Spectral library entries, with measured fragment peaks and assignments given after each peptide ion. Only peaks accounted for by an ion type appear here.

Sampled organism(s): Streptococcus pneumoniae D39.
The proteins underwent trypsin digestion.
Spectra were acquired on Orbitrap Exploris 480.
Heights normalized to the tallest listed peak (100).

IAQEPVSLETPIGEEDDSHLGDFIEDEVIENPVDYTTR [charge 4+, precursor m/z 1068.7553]
313.187 17 b3
374.121 6 internal-EED
377.216 10 y3
397.205 4 internal-PIGE
426.215 13 y7^2+
442.231 23 b4
526.284 10 internal-PVSLE
539.275 5 b5
540.278 30 y4
627.339 10 internal-PVSLET
638.348 10 b6
655.306 24 y5
725.386 10 b7
754.368 14 y6
820.463 4 b8-H2O
834.416 4 y7-NH3
838.471 11 b8
851.425 100 y7
948.447 7 y8-NH3
965.468 67 y8
967.492 19 b9
1050.546 8 b10-H2O
1076.510 7 y9-H2O
1077.505 8 y9-NH3
1094.511 71 y9
1190.567 6 y10-NH3
1207.592 46 y10
1240.565 4 b23^2+
1278.682 6 b12
1297.117 5 b24^2+
1306.663 7 y11
1483.676 7 b27^2+
1533.708 5 y13-NH3
Certainty: 0.99

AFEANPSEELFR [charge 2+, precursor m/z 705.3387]
173.092 2 internal-EA-CO
175.119 6 y1
183.077 3 internal-EA-H2O
186.088 2 internal-AN
191.118 38 a2
201.087 2 internal-EA
212.104 1 internal-NP
219.113 28 b2
249.125 2 internal-FE-CO
277.118 6 internal-FE
297.119 5 internal-EAN-H2O
315.131 2 internal-EAN
322.187 3 y2
348.155 17 b3
419.192 4 b4
435.273 4 y3
439.225 8 y7^2+
443.178 2 internal-PSEE
462.200 2 internal-FEAN
516.210 1 b5-NH3
533.240 2 b5
564.317 7 y4
675.345 2 y5-H2O
693.357 3 y5
703.335 2 internal-PSEELF
780.386 8 y6
859.437 5 y7-H2O
877.442 100 y7
973.476 2 y8-H2O
974.463 3 y8-NH3
991.484 31 y8
1045.505 2 y9-NH3
1062.522 27 y9
1173.555 3 y10-H2O
1191.563 18 y10
Certainty: 0.99